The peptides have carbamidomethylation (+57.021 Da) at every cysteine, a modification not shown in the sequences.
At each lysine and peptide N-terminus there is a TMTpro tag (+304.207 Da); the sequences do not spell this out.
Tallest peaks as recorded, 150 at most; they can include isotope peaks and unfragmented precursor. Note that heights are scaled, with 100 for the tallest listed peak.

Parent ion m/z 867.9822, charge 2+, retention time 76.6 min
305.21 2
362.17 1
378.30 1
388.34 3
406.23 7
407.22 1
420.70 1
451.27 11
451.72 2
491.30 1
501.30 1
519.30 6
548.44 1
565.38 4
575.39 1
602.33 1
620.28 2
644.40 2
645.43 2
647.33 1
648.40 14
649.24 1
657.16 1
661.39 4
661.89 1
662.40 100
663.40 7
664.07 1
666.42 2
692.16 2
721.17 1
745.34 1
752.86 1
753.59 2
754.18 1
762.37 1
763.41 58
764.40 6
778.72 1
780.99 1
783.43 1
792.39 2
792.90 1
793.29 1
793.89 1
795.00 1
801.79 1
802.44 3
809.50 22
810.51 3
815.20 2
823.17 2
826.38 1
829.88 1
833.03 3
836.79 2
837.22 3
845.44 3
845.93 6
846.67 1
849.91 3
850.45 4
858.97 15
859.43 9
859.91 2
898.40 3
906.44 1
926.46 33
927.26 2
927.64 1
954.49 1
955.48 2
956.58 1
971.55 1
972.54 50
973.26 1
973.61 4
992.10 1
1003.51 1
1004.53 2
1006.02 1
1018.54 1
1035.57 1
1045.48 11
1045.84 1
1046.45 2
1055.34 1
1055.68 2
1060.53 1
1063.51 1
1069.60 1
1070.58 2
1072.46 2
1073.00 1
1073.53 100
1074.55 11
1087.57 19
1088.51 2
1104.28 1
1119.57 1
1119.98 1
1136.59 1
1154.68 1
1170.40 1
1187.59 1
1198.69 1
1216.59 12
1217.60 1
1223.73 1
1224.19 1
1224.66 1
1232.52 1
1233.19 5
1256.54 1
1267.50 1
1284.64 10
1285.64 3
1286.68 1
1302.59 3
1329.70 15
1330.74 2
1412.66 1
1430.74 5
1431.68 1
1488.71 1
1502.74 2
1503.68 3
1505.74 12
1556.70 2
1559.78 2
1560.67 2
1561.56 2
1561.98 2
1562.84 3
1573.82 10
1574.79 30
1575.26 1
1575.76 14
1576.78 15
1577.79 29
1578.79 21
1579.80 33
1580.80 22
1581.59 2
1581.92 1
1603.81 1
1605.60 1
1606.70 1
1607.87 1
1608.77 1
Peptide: TLEDYFPNK
Match confidence: secure
Calculated monoisotopic mass: 1733.9485 Da; Error: +0.8 ppm; Cleavages seen: 8 of 8; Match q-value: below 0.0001; Measured neutral mass: 1733.950 Da; Order not fixed by the main ion series: none
Ions assigned: 451.27 y1, 565.38 y2, 662.40 y3, 809.50 y4, 972.54 y5, 1087.57 y6, 1216.59 y7, 1329.70 y8, 406.23 b1, 519.30 b2, 648.40 b3, 763.41 b4, 926.46 b5, 1073.53 b6, 1284.64 b8, 644.40 y3-H2O, 955.48 y5-NH3, 898.40 a5, 1045.48 a6, 858.97 precursor-H2O++, 407.22 b1 isotope, 649.24 b3 isotope, 663.40 y3 isotope, 764.40 b4 isotope, 810.51 y4 isotope, 956.58 y5-NH3 isotope, 1074.55 b6 isotope, 1088.51 y6 isotope, 1217.60 y7 isotope, 1285.64 b8 isotope, 1330.74 y8 isotope

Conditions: Species of origin: Streptomyces formicae. Conditions of this sample: material: whole-cell biomass; medium: SFM agar; time: 5 days growth. Proteins were proteolysed with trypsin. Precursors were fragmented using CID; instrument: Orbitrap Eclipse. Fragment m/z values are accurate only to about 0.5.